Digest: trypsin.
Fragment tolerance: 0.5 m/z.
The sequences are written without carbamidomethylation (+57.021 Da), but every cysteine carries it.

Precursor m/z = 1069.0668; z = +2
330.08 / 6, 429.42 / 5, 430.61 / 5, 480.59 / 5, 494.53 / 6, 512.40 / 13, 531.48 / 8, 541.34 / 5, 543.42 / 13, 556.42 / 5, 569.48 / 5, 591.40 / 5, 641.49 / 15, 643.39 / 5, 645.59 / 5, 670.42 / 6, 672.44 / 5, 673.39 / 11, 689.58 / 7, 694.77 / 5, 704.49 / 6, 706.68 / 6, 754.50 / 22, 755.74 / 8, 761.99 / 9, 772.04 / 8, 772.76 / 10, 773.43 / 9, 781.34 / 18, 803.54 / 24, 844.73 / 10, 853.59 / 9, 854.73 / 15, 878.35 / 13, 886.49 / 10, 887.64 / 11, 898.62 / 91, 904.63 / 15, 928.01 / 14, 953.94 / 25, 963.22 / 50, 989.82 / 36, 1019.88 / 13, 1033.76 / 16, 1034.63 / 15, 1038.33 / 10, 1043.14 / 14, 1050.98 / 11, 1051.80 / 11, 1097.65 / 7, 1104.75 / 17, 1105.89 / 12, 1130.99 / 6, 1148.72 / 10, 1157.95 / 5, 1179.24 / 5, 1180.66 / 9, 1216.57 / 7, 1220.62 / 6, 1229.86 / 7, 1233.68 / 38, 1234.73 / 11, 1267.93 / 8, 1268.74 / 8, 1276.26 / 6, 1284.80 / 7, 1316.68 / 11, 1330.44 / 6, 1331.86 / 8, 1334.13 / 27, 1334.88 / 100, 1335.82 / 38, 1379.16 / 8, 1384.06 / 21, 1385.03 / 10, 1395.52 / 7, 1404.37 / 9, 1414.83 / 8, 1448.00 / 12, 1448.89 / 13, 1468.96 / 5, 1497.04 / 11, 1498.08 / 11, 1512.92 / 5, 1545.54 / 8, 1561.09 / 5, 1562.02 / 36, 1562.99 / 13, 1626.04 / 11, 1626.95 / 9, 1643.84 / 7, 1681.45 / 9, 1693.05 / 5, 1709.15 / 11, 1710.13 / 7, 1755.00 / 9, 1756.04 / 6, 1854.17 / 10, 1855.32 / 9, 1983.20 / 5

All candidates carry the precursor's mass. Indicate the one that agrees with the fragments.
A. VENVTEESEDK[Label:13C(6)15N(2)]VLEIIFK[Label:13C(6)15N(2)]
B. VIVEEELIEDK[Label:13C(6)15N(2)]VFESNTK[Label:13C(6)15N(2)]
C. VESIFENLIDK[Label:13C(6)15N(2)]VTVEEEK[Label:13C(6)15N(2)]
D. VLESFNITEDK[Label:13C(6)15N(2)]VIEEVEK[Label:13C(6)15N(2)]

D, which is VLESFNITEDK[Label:13C(6)15N(2)]VIEEVEK[Label:13C(6)15N(2)].

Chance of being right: 99%
What each peak is: b4 = 429.42, y4-H2O = 494.53, y4 = 512.40, y5 = 641.49, b6-H2O = 672.44, b6-NH3 = 673.39, y6 = 754.50, y13-H2O^2 = 772.76, b7 = 803.54, y7 = 853.59, b15^2 = 878.35, b8-H2O = 886.49, b8-NH3 = 887.64, y15^2 = 898.62, b8 = 904.63, y16^2 = 963.22, y8 = 989.82, y17^2 = 1019.88, b9 = 1033.76, y9 = 1104.75, y9 iso1 = 1105.89, b10 = 1148.72, y10 = 1233.68, y10 iso1 = 1234.73, b11 = 1284.80, y11 = 1334.88, y11 iso1 = 1335.82, y12 = 1448.00, y12 iso1 = 1448.89, a13 = 1468.96, b13 = 1497.04, b13 iso1 = 1498.08, y13 = 1562.02, y13 iso1 = 1562.99, b14 = 1626.04, b14 iso1 = 1626.95, y14 = 1709.15, y14 iso1 = 1710.13, b15 = 1755.00, b15 iso1 = 1756.04, b16 = 1854.17, b16 iso1 = 1855.32, b17 = 1983.20